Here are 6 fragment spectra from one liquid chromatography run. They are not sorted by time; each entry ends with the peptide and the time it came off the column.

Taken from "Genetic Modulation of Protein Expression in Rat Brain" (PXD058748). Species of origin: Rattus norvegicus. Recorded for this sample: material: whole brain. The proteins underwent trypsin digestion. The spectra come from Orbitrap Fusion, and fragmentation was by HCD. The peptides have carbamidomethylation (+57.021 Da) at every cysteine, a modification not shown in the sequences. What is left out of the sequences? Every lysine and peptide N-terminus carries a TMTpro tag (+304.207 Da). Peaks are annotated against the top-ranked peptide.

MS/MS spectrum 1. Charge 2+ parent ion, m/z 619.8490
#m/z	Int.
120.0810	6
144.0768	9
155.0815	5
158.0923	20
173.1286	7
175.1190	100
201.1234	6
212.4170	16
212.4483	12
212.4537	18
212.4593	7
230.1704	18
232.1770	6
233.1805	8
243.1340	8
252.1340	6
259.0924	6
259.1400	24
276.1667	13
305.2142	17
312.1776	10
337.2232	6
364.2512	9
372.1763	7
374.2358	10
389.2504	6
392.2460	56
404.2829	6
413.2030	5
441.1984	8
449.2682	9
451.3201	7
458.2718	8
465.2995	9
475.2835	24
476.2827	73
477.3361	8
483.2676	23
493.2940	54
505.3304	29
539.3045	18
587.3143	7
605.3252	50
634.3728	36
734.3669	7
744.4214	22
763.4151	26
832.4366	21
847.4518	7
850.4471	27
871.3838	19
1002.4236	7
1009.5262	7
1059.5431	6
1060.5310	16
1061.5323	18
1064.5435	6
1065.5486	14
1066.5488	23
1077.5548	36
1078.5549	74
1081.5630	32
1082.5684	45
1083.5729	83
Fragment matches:
| m/z | ion |
|---|---|
| 158.0923 | y1-NH3 |
| 173.1286 | int(SI-CO) |
| 175.1190 | y1 |
| 201.1234 | int(SI) |
| 243.1340 | int(LE) |
| 259.0924 | int(EE) |
| 259.1400 | y2-NH3 |
| 276.1667 | y2 |
| 305.2142 | intact tag |
| 364.2512 | a1 |
| 372.1763 | int(LEE) |
| 389.2504 | y3 |
| 392.2460 | b1 |
| 458.2718 | y4-H2O |
| 476.2827 | y4 |
| 477.3361 | a2 |
| 505.3304 | b2 |
| 587.3143 | y5-H2O |
| 605.3252 | y5 |
| 634.3728 | b3 |
| 734.3669 | y6 |
| 763.4151 | b4 |
| 832.4366 | b5-H2O |
| 847.4518 | y7 |
| 850.4471 | b5 |
Assignment: SLEESITR - confident, 99%
Eluted at 28.3 min

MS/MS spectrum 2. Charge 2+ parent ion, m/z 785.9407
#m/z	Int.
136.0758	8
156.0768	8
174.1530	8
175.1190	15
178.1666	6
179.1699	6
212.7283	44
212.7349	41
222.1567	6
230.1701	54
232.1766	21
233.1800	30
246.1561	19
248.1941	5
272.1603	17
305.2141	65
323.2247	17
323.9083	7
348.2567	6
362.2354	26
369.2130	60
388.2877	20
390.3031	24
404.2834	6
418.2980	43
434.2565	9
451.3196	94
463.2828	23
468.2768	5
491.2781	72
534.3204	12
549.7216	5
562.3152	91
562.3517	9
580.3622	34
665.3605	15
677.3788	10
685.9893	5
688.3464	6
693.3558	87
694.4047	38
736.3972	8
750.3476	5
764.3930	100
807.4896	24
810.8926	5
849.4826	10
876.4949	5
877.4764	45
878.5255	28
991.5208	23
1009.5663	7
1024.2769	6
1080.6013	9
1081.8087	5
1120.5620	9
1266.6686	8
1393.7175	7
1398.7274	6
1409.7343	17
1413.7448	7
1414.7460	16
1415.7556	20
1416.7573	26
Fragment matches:
| m/z | ion |
|---|---|
| 305.2141 | intact tag |
| 362.2354 | b1 |
| 451.3196 | y1 |
| 463.2828 | a2 |
| 491.2781 | b2 |
| 534.3204 | a3 |
| 562.3152 | b3 |
| 562.3517 | y2-H2O |
| 580.3622 | y2 |
| 665.3605 | a4 |
| 677.3788 | y3-NH3 |
| 693.3558 | b4 |
| 694.4047 | y3 |
| 736.3972 | a5 |
| 764.3930 | b5 |
| 807.4896 | y4 |
| 849.4826 | a6 |
| 877.4764 | b6 |
| 878.5255 | y5 |
| 991.5208 | b7 |
| 1009.5663 | y6 |
| 1080.6013 | y7 |
| 1120.5620 | b8 |
Assignment: GEAMALNEK - confident, 99%
Eluted at 34.5 min

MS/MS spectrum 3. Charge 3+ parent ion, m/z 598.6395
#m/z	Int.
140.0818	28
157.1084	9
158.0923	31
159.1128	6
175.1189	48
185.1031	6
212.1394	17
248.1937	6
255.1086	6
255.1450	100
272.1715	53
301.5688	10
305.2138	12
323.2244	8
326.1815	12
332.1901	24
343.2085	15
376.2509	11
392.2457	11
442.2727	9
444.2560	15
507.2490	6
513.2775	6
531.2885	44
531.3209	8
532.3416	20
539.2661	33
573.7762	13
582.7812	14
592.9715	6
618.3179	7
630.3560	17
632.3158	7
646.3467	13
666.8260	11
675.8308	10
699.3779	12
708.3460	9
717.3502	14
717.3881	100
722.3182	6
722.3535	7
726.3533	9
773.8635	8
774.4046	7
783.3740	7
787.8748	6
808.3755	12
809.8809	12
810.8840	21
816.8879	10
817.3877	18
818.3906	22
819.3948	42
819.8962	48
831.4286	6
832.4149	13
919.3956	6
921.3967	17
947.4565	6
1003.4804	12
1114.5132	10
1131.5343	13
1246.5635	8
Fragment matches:
| m/z | ion |
|---|---|
| 157.1084 | y1-H2O |
| 158.0923 | y1-NH3 |
| 175.1189 | y1 |
| 255.1450 | y2-NH3 |
| 272.1715 | y2 |
| 305.2138 | intact tag |
| 326.1815 | y3-NH3 |
| 332.1901 | b3++ |
| 343.2085 | y3 |
| 392.2457 | b1 |
| 444.2560 | y4 |
| 513.2775 | y5-H2O |
| 531.2885 | y5 |
| 531.3209 | b2-NH3 |
| 539.2661 | b7++ |
| 573.7762 | b8-H2O++ |
| 582.7812 | b8++ |
| 630.3560 | y6 |
| 632.3158 | b9++ |
| 646.3467 | b3-NH3 |
| 666.8260 | b10-H2O++ |
| 675.8308 | b10++ |
| 699.3779 | y7-H2O |
| 717.3502 | b11-H2O++ |
| 717.3881 | y7 |
| 726.3533 | b11++ |
| 774.4046 | b4-NH3 |
| 831.4286 | b5-NH3 |
| 832.4149 | y8 |
| 1003.4804 | y10 |
| 1114.5132 | y11-NH3 |
| 1131.5343 | y11 |
| 1246.5635 | y12 |
Assignment: SRDQGNDSVSTAPR - confident, 99%
Eluted at 10.1 min

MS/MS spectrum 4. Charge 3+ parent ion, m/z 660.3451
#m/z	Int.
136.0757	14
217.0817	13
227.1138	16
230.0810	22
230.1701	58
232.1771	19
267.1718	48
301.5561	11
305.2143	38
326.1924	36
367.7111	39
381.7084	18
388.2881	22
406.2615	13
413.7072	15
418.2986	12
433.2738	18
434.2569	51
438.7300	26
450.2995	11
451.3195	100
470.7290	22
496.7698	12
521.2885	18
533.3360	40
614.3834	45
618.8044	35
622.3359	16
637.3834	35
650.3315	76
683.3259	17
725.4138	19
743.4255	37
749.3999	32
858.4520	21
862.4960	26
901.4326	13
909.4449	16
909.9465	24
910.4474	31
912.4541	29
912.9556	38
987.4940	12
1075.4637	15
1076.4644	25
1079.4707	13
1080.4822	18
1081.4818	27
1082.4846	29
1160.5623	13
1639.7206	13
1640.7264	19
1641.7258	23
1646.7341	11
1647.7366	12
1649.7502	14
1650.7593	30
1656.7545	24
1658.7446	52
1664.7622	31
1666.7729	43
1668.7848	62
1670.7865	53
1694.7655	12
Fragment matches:
| m/z | ion |
|---|---|
| 136.0757 | Y immonium |
| 305.2143 | intact tag |
| 406.2615 | a1 |
| 434.2569 | b1 |
| 451.3195 | y1 |
| 496.7698 | b6++ |
| 521.2885 | b2 |
| 614.3834 | y2 |
| 618.8044 | b8++ |
| 622.3359 | a3 |
| 650.3315 | b3 |
| 683.3259 | b9++ |
| 725.4138 | y3-H2O |
| 743.4255 | y3 |
| 749.3999 | b4 |
| 858.4520 | y4 |
| 987.4940 | y5 |
Assignment: ESEVSREDEYK - confident, 99%
Eluted at 16.6 min

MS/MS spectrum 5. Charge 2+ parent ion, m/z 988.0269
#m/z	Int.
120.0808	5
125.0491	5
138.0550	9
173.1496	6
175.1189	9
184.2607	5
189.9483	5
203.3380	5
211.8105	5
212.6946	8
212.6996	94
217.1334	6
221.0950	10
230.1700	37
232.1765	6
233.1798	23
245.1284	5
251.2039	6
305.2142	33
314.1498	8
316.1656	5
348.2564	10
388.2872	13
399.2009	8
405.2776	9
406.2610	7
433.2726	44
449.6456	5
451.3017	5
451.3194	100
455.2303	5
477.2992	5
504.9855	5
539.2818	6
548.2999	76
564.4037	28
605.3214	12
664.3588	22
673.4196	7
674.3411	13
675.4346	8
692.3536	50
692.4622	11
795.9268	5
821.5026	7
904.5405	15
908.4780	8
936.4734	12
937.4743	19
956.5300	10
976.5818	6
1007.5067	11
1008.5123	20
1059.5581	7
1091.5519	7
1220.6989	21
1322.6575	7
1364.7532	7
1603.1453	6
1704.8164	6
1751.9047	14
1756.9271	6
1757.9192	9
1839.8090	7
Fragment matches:
| m/z | ion |
|---|---|
| 120.0808 | F immonium |
| 217.1334 | int(PF-CO) |
| 245.1284 | int(PF) |
| 305.2142 | intact tag |
| 316.1656 | int(PFA) |
| 405.2776 | a1 |
| 433.2726 | b1 |
| 451.3194 | y1 |
| 548.2999 | b2 |
| 564.4037 | y2 |
| 605.3214 | b3 |
| 664.3588 | a4 |
| 674.3411 | b4-H2O |
| 675.4346 | y3-NH3 |
| 692.3536 | b4 |
| 692.4622 | y3 |
| 821.5026 | y4 |
| 904.5405 | y5-CH4SO |
| 908.4780 | a6 |
| 936.4734 | b6 |
| 1007.5067 | b7 |
Assignment: QDGSPFAM(ox)EQIK - confident, 99%
Eluted at 43.3 min

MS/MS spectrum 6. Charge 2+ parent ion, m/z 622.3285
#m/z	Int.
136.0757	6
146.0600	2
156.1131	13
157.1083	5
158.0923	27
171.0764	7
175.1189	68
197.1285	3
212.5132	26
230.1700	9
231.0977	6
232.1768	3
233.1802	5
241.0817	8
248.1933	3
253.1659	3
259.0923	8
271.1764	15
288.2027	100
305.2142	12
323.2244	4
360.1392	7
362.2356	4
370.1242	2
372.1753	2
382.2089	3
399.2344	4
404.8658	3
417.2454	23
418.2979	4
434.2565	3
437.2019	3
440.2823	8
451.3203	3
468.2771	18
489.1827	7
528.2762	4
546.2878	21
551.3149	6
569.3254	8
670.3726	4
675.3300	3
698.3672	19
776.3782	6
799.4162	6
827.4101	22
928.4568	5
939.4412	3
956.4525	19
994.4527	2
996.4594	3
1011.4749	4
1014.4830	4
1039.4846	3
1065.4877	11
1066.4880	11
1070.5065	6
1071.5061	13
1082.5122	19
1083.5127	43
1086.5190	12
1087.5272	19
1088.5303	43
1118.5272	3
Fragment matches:
| m/z | ion |
|---|---|
| 136.0757 | Y immonium |
| 157.1083 | y1-H2O |
| 158.0923 | y1-NH3 |
| 175.1189 | y1 |
| 231.0977 | int(TE) |
| 241.0817 | int(EE-H2O) |
| 259.0923 | int(EE) |
| 271.1764 | y2-NH3 |
| 288.2027 | y2 |
| 305.2142 | intact tag |
| 360.1392 | int(TEE) |
| 372.1753 | int(EEL) |
| 399.2344 | y3-H2O |
| 417.2454 | y3 |
| 440.2823 | a1 |
| 468.2771 | b1 |
| 489.1827 | int(TEEE) |
| 528.2762 | y4-H2O |
| 546.2878 | y4 |
| 551.3149 | b2-H2O |
| 569.3254 | b2 |
| 670.3726 | a3 |
| 675.3300 | y5 |
| 698.3672 | b3 |
| 776.3782 | y6 |
| 799.4162 | a4 |
| 827.4101 | b4 |
| 928.4568 | a5 |
| 956.4525 | b5 |
Assignment: YTEEELR - confident, 99%
Eluted at 19.5 min